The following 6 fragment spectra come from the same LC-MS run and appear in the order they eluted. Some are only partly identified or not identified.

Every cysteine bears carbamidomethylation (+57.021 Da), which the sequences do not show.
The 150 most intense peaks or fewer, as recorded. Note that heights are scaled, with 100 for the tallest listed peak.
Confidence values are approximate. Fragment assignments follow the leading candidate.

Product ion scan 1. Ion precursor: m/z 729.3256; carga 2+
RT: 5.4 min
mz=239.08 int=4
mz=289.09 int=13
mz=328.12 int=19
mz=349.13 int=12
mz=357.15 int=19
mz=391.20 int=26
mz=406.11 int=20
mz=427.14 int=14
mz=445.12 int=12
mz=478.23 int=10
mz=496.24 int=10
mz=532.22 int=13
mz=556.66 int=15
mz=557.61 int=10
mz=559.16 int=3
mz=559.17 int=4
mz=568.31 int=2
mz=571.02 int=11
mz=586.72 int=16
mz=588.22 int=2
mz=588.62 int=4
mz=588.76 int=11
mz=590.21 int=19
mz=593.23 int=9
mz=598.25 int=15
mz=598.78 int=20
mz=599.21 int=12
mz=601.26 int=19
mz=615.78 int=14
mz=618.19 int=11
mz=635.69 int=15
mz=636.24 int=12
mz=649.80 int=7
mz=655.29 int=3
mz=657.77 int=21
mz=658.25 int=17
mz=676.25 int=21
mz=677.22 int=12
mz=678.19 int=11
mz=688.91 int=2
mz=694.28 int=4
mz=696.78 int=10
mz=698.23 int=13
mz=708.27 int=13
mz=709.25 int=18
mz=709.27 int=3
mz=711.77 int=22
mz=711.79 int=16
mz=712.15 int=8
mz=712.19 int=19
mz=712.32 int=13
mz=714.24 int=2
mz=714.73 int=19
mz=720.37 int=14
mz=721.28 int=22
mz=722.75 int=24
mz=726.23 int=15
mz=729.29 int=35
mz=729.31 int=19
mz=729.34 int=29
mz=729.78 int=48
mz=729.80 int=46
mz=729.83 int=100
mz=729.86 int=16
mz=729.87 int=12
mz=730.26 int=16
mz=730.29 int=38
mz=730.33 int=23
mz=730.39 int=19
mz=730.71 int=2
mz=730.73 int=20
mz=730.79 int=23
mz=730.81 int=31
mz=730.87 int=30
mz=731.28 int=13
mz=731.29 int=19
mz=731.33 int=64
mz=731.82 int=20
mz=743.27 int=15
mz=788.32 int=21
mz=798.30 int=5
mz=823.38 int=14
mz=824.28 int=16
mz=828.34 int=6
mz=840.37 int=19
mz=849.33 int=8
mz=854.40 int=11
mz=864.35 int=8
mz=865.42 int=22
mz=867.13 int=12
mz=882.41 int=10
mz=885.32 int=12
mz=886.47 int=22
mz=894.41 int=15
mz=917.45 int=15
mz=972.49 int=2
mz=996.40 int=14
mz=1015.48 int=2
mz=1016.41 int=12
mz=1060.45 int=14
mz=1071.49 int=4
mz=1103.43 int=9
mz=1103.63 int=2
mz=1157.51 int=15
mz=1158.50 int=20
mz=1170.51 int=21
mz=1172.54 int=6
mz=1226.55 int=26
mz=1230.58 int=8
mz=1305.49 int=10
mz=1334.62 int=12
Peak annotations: -
Interpretation: unknown
Measured neutral mass: 1456.637 Da

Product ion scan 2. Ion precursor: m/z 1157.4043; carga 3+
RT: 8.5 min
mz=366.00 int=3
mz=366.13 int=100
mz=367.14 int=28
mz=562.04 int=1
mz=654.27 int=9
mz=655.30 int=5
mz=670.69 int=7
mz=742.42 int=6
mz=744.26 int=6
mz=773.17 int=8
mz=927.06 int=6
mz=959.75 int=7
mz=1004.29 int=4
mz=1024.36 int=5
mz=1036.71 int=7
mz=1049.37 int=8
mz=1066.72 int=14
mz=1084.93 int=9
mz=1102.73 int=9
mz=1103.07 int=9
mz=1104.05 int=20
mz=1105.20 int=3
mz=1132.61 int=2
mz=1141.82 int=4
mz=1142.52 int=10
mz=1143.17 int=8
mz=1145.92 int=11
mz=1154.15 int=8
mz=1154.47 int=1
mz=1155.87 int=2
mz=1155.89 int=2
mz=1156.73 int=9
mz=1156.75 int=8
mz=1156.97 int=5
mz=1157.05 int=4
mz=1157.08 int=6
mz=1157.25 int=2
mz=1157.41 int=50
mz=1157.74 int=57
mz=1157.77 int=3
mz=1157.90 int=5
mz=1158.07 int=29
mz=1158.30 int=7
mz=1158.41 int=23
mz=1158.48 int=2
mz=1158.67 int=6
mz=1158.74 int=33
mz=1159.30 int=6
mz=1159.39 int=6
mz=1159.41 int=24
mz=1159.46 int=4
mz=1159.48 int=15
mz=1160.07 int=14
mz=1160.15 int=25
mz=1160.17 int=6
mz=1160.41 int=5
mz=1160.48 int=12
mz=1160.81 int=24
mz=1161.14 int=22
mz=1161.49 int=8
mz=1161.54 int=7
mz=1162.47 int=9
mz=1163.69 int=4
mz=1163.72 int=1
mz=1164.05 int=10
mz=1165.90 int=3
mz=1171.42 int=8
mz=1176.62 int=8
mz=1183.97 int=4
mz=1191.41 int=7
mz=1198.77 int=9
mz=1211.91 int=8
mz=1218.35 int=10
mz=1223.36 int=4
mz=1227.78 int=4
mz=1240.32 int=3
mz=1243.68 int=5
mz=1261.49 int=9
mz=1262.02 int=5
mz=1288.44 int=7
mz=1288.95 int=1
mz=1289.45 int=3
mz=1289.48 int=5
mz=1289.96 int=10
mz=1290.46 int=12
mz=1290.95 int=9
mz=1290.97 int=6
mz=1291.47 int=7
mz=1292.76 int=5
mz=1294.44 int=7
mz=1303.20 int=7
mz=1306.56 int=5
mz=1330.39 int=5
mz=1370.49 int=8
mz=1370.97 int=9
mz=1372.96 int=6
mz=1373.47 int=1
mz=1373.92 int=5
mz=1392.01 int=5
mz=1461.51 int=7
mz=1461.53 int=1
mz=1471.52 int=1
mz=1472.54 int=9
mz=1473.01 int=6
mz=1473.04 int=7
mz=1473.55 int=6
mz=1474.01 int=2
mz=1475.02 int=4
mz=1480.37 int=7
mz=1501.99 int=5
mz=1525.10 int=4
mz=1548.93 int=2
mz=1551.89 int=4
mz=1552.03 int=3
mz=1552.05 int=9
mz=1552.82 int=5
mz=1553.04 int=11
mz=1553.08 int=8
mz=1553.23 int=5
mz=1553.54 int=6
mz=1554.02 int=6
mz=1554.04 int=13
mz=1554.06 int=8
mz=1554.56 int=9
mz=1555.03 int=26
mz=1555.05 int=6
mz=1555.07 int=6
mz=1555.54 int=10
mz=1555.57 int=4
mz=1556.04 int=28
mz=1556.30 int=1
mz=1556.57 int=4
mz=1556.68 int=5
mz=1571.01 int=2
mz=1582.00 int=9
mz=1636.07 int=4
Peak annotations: -
Interpretation: no confident match
Measured neutral mass: 3469.191 Da

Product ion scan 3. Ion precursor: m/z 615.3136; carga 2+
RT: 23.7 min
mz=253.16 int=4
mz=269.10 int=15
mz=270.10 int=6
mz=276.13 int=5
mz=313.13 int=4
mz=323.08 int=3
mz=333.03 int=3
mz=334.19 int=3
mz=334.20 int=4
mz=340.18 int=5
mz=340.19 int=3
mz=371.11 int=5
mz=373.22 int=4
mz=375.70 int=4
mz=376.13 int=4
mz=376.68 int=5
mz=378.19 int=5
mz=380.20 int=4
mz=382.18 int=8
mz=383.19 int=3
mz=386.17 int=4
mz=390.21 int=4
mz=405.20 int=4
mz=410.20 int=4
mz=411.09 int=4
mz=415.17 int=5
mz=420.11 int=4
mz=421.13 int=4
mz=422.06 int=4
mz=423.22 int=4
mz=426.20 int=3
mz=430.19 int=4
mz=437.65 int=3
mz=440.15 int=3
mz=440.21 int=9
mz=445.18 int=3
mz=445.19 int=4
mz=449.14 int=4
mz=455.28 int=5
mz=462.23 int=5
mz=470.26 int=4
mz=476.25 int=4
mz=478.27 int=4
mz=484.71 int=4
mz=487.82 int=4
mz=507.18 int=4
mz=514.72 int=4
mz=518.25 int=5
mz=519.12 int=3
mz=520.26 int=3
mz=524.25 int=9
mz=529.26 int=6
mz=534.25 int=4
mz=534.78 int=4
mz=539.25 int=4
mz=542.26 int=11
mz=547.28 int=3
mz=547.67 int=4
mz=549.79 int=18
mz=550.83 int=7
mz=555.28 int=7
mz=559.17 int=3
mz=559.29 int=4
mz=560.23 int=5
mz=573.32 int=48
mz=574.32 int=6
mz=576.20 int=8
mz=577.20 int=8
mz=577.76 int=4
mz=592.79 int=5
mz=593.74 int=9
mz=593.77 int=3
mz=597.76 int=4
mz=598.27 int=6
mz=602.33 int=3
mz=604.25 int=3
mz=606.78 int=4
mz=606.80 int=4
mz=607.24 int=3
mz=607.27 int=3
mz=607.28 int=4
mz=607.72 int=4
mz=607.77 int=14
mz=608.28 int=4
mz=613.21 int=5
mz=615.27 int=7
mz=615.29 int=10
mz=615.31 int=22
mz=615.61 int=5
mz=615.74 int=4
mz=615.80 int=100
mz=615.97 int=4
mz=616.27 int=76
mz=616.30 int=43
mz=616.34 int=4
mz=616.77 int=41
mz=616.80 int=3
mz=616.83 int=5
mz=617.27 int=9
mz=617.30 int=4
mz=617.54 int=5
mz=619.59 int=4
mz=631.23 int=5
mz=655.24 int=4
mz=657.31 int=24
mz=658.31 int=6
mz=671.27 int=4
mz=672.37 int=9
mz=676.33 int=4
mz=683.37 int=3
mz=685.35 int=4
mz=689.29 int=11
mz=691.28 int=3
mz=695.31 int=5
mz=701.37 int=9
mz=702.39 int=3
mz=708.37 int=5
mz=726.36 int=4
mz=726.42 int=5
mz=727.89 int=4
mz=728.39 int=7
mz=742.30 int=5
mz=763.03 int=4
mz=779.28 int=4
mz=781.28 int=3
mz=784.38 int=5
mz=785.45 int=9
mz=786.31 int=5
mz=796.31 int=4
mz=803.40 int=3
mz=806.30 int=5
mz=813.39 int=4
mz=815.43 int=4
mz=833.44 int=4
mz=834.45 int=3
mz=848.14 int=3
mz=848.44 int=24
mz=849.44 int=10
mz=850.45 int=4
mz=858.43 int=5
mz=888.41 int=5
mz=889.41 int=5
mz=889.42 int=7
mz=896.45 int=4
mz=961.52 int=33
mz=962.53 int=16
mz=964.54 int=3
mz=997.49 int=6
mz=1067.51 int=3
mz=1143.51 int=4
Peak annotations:
y5: 573.32
y6: 701.37
y7: 848.44
y8: 961.52
y9²⁺: 549.79
b2: 269.10
b4: 529.26
b5: 657.31
b9²⁺: 542.26
p-NH3²⁺: 606.80
p²⁺: 615.31
b2+i: 270.10
y5+i: 574.32
b5+i: 658.31
y7+i: 849.44
y7+2i: 850.45
y8+i: 962.53
Interpretation: MHIFQPEISK (highly likely, 90%)
Share of listed intensity explained: 23%; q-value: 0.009; Measured neutral mass: 1228.613 Da

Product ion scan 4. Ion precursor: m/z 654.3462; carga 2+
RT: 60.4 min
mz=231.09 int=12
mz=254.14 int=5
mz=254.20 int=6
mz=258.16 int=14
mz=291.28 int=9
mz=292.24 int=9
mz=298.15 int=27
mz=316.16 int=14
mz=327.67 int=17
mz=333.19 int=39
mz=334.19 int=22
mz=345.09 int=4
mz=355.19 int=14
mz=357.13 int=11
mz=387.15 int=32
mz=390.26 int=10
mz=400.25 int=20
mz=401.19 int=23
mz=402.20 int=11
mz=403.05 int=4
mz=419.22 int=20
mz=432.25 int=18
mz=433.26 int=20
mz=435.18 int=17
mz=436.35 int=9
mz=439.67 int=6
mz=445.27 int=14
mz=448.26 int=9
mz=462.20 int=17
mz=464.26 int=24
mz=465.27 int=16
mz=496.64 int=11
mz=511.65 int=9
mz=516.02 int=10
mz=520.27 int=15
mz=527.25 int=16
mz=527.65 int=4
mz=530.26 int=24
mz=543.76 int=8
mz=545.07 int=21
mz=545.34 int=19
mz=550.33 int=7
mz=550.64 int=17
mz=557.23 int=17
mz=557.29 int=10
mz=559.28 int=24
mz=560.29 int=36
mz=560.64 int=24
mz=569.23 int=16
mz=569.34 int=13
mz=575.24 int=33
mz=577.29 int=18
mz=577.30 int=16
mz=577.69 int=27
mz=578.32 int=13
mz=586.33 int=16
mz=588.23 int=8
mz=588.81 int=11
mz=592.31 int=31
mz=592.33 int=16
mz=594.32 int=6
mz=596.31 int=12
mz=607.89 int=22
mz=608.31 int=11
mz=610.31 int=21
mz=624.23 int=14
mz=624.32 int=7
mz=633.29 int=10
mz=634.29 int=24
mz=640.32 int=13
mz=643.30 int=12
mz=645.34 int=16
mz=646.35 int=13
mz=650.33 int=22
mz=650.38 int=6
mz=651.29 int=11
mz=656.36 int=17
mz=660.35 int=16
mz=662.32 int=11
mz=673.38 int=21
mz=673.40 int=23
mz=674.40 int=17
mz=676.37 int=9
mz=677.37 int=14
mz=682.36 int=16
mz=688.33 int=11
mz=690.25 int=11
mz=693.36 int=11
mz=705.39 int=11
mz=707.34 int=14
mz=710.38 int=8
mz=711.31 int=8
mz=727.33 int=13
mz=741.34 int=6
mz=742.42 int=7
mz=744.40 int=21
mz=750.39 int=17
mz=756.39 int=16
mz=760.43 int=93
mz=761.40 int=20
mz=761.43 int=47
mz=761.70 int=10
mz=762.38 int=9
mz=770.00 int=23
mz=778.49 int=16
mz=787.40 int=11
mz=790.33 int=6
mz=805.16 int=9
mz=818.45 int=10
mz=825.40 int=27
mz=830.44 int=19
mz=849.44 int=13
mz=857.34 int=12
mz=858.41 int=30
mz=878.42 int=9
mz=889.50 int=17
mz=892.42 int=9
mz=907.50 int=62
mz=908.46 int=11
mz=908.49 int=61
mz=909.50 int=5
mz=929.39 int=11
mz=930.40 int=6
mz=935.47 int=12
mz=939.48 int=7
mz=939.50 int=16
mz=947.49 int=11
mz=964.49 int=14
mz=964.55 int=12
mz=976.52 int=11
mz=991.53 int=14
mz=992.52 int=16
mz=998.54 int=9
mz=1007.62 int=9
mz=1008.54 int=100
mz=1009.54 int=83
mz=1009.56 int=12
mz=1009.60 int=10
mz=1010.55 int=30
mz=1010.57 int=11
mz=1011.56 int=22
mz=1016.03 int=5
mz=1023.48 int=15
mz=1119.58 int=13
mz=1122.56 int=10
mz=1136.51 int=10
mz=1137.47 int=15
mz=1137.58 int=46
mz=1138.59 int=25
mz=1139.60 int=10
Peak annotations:
y2: 333.19
y4: 545.34
y5: 673.40
y6: 760.43
y7: 907.50
y8: 1008.54
y9: 1137.58
y2-NH3: 316.16
y5-NH3: 656.36
y6-H2O: 742.42
y9-H2O: 1119.58
y9-H2O²⁺: 560.29
b5-H2O: 530.26
p-H2O²⁺: 645.34
y5+i: 674.40
y6+i: 761.43
y7+i: 908.49
y7+2i: 909.50
y8+i: 1009.54
y8+2i: 1010.55
y8+3i: 1011.56
y9+i: 1138.59
y9+2i: 1139.60
Interpretation: GLETFSQLVWK (almost certain, 99%)
Share of listed intensity explained: 31%; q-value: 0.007; Measured neutral mass: 1306.678 Da

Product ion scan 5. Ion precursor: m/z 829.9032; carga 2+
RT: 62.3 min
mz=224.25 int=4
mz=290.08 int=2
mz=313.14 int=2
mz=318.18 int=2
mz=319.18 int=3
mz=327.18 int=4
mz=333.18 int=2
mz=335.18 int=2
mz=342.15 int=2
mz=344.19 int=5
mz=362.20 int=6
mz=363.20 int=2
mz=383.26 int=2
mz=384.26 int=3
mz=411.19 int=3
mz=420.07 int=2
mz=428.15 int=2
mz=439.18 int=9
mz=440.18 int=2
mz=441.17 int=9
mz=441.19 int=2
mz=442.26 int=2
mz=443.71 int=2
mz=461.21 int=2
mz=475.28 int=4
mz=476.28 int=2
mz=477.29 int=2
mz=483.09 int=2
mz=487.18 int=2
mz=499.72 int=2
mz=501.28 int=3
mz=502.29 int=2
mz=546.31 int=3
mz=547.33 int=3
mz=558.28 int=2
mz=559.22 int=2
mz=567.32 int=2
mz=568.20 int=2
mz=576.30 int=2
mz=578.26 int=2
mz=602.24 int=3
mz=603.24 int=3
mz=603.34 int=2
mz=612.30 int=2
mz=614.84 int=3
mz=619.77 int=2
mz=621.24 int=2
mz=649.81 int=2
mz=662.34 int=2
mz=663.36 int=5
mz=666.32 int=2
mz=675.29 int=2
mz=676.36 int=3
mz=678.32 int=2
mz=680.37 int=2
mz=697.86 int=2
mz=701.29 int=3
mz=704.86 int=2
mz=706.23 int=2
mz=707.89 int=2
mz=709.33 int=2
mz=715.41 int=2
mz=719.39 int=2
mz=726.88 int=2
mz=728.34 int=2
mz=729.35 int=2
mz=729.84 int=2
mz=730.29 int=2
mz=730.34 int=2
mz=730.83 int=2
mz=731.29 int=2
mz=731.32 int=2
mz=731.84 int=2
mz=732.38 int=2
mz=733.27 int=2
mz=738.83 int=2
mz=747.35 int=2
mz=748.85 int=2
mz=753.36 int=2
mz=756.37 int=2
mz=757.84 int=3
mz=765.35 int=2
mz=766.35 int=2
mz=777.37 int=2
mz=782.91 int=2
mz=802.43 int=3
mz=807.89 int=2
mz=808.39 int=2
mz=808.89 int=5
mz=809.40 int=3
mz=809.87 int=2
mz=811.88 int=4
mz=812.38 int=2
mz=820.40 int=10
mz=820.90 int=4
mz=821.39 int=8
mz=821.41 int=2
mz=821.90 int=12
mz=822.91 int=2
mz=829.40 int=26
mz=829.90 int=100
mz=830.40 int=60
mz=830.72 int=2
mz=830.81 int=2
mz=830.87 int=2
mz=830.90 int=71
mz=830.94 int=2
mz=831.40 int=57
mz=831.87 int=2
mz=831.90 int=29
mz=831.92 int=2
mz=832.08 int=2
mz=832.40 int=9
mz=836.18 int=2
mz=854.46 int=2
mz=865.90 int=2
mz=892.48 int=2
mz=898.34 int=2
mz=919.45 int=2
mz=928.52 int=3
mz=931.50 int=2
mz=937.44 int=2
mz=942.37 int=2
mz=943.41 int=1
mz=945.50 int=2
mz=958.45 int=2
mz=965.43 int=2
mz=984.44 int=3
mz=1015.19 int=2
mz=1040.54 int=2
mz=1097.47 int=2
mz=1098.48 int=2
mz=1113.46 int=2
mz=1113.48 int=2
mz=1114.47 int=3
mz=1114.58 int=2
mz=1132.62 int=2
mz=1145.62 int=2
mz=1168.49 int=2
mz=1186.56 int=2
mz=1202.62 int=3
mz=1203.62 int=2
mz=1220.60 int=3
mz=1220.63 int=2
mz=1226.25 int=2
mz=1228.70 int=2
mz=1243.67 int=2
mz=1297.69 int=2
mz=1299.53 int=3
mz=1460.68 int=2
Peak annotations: -
Interpretation: unassigned
Measured neutral mass: 1657.792 Da

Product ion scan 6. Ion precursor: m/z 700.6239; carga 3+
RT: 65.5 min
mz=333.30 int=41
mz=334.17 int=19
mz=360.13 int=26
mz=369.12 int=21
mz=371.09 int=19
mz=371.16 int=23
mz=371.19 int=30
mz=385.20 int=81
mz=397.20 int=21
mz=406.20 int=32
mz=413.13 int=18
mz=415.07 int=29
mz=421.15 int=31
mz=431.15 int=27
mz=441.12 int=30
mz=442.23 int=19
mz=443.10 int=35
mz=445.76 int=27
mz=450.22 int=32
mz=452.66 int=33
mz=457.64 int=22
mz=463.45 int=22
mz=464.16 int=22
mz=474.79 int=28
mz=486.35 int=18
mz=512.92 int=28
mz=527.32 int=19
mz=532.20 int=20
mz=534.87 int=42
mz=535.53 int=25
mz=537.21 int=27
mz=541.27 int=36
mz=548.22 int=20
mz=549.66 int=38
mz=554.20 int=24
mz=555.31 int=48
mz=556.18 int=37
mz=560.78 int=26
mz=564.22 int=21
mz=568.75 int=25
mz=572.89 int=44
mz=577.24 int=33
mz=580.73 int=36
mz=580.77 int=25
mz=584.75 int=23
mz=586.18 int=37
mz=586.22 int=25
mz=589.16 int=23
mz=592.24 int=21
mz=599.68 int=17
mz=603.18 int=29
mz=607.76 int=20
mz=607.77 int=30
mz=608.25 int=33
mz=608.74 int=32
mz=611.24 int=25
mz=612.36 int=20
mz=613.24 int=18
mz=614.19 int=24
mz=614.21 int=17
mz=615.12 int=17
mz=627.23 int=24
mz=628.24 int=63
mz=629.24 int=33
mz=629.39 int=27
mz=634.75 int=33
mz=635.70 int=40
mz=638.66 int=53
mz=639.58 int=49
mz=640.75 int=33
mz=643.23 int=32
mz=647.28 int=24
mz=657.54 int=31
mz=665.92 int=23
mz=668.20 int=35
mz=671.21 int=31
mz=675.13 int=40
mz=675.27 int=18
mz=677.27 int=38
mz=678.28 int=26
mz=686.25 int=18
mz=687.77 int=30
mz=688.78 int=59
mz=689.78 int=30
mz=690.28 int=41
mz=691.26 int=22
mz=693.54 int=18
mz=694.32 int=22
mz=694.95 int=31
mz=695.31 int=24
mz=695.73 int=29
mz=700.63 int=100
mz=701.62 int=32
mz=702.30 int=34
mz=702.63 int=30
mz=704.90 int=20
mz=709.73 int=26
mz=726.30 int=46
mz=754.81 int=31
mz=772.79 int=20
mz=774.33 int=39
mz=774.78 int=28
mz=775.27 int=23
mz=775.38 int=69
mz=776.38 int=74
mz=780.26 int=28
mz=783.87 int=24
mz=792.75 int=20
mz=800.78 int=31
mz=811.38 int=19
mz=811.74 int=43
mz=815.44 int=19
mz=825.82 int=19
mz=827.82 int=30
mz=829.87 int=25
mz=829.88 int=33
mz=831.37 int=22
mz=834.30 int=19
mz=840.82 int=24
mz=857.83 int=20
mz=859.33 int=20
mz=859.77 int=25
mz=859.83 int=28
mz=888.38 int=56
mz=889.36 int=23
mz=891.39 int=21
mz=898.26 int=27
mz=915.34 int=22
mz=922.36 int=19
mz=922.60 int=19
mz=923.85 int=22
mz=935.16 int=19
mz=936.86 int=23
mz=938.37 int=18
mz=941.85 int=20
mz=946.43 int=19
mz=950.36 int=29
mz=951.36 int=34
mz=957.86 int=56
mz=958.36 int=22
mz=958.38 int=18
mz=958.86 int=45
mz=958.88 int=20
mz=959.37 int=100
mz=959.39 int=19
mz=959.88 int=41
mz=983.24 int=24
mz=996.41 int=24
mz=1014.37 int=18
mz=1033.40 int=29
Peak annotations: -
Interpretation: unassigned
Measured neutral mass: 2098.850 Da

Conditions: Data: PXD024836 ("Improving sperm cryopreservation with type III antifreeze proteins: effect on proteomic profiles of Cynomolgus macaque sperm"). Conditions of this sample: organism: Macaca fascicularis; material: sperm. Proteolysis: trypsin. The mass spectrometer used for acquisition was timsTOF Pro.